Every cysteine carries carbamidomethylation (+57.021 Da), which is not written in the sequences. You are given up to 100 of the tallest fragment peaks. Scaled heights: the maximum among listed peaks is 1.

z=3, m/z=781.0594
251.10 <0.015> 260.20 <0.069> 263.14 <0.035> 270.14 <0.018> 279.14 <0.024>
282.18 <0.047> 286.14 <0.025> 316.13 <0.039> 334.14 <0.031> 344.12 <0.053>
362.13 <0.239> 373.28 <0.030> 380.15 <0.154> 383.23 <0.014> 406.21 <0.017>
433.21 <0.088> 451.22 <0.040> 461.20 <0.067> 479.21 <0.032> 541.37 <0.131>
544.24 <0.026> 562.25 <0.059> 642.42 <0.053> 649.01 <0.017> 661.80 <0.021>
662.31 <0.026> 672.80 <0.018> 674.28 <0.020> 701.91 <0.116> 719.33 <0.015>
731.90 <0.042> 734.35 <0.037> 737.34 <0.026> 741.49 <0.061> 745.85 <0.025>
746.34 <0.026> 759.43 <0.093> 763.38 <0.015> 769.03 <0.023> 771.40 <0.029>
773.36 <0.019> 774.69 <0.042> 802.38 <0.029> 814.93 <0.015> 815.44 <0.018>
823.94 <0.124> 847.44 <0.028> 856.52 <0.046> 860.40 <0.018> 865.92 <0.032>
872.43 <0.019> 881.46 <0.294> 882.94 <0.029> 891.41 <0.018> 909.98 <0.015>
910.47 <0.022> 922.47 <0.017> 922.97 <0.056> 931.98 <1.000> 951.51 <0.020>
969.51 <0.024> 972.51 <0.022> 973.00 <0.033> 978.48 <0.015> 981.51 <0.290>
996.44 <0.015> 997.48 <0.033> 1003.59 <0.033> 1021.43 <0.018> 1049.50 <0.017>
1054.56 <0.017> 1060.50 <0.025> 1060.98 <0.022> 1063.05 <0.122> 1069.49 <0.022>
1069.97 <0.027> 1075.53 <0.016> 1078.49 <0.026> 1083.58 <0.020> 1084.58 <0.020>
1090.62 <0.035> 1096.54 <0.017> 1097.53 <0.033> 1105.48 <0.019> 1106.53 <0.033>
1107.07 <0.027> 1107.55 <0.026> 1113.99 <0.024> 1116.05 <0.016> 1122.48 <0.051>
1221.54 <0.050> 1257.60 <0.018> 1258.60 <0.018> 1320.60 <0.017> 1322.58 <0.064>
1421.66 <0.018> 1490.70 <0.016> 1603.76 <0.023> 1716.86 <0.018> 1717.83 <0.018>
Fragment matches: 260.20 = y2+ +LK | 373.28 = y3+ +L | 541.37 = y5+ +PA | 642.42 = y6+ +T | 741.49 = y7+ +V | 856.52 = y8+ +D | 1003.59 = y9+ +F | 1090.62 = y10+ +S | 701.91 = y13++ +GRV | 759.43 = y14++ +D | 823.94 = y15++ +E | 881.46 = y16++ +D | 931.98 = y17++ +T | 981.51 = y18++ +V | 1063.05 = y19++ +Y | 380.15 = b3+ +ESY | 479.21 = b4+ +V | 815.44 = y15-NH3++ | 922.97 = y17-H2O++ | 972.51 = y18-H2O++ | 973.00 = y18-NH3++ | 362.13 = b3-H2O+ | 461.20 = b4-H2O+ | 562.25 = b5-H2O+ | 451.22 = a4+ | 251.10 = internal SY | 263.14 = internal YV | 270.14 = internal TPA | 282.18 = internal PAL | 383.23 = internal TPAL
Shortlist:
  ESYVTDEDGRVSFDVTPALLK - 99%
Molecular formula: C103H161N25O37; Calculated mass: 2340.1485 Da; Precursor mass error: +3.3 ppm; Share of listed intensity explained: 65%; Cleavages seen: 15 of 20; Source protein: Lipoprotein (MXAN_6884, Q1CX74); Species: Myxococcus xanthus; Residues whose order the peaks leave open: E1-S2, G9-V11, P17-A18, L20-K21

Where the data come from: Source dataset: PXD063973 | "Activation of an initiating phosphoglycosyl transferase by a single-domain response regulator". The biological material was derived from Myxococcus xanthus DK 1622. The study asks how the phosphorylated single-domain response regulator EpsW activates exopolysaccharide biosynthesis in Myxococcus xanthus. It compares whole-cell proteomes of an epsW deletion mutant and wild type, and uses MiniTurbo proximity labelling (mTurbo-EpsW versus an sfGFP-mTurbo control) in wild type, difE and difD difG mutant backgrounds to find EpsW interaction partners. Sample details: strain: DK1622 background; material: cells. Cleavage enzyme: trypsin. Fragmentation by HCD; spectra measured on Orbitrap Exploris 480.